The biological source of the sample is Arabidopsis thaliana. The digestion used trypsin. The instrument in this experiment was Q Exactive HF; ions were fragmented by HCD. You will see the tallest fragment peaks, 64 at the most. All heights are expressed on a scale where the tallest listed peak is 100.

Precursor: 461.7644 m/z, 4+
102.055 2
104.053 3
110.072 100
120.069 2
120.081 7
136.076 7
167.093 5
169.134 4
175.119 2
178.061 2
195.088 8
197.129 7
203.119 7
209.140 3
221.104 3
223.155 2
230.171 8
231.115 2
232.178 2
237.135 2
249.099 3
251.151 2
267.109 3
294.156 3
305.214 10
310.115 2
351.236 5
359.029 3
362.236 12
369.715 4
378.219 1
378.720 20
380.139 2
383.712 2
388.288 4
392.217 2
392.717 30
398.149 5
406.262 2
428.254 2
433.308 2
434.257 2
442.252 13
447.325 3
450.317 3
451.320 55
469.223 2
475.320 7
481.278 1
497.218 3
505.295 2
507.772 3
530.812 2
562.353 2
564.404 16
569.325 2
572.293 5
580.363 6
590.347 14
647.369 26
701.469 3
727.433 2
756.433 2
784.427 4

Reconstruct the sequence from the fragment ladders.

The uncharged mass of the precursor at m/z 461.7644 (4+) is 1843.028 Da.

From the C-terminus, the y series, with water plus one proton (19.018) as its origin:
y1 451.320: +432.302 = K(+304.21)
y2 564.404: +113.084 = L/I
y3 701.469: +137.065 = H
The whole peptide (MH+) lies 1142.57 above the last y ion, matching residues not identified by this step

b ladder (N-terminus first), start = proton (1.007):
b1 362.236: +361.229 = G with the terminal +304.21
b2 475.320: +113.084 = L/I
b3 590.347: +115.027 = D
b4 647.369: +57.022 = G
b5 784.427: +137.058 = H

Joining the ladders at b 784.427 and y 701.469: 359.15 = residues not identified by this step

So far the sequence reads (+304.21)-GLDGH[359.15]HLK(+304.21), with masses in place of the unread parts. L is written for L/I.

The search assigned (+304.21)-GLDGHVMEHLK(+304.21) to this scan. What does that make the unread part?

- VME: calculated 359.151, observed 359.15
Its calculated mass is 1843.027 Da, and the precursor gives 1843.028.

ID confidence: very strong
Ion assignments:
110.072 → imm H
451.320 → y1
392.717 → b5^2
647.369 → b4
564.404 → y2
590.347 → b3
442.252 → b6^2
362.236 → b1
305.214 → cleaved tag
195.088 → int GH
475.320 → b2
572.293 → b8^2
167.093 → int GH-28
398.149 → int MEH
351.236 → y3^2
784.427 → b5
267.109 → int EH
507.772 → b7^2
497.218 → int HVME
294.156 → int GHV
447.325 → a2
249.099 → int EH-18
209.140 → int HV-28
104.053 → imm M
701.469 → y3
223.155 → int HL-28
102.055 → imm E
310.115 → int DGH
251.151 → int HL
562.353 → a3
530.812 → y6^2
237.135 → int HV
231.115 → int VM
756.433 → a5
380.139 → int MEH-18
383.712 → b5-18^2
433.308 → y1-18
481.278 → y5^2